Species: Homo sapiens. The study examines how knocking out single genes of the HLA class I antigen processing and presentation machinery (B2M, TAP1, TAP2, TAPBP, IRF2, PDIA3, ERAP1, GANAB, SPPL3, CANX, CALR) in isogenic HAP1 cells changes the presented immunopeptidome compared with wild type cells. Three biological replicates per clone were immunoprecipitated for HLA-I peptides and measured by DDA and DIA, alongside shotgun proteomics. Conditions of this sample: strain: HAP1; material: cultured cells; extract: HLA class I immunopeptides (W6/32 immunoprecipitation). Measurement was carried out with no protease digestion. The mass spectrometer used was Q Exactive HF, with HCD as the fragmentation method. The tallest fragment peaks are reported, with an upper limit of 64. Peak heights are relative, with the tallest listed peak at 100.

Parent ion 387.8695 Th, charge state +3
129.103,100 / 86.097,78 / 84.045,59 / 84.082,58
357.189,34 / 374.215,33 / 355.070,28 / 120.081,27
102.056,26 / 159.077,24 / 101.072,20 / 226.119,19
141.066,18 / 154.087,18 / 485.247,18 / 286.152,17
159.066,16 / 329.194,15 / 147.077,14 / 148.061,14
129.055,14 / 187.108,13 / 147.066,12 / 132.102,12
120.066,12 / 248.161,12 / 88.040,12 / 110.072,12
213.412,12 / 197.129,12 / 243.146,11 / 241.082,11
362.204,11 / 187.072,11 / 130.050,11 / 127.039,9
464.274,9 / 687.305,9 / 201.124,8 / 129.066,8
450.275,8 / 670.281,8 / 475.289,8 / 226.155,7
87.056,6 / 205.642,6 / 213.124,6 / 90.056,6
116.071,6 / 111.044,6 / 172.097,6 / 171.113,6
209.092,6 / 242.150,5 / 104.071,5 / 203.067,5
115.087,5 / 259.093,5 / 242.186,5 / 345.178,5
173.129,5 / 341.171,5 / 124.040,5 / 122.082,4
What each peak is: 120.066 = y1 | 248.161 = y2 | 362.204 = y3 | 475.289 = y4 | 286.152 = b2 | 357.189 = b3 | 485.247 = b4 | 687.305 = b6 | 102.056 = y1-H2O | 116.071 = y2-NH3++ | 345.178 = y3-NH3 | 670.281 = b6-NH3 | 329.194 = a3 | 84.045 = imm. E-H2O | 84.082 = imm. K-NH3 | 86.097 = imm. L/I | 87.056 = imm. N | 88.040 = imm. D | 101.072 = imm. Q
Plausible peptides:
* REAQSDLNKT (confidence 0.99)
PTMs: none | Chemical formula: C46H80N16O19 | Theoretical neutral mass: 1160.5786 Da | Mass error: +7.0 ppm | Backbone bonds with an ion: 7 of 9 | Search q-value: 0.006 | From protein: E3 ubiquitin-protein ligase BRE1A (RNF20, Q5VTR2) | Organism: Homo sapiens | Residues the ladder does not order: R1-E2, S5-D6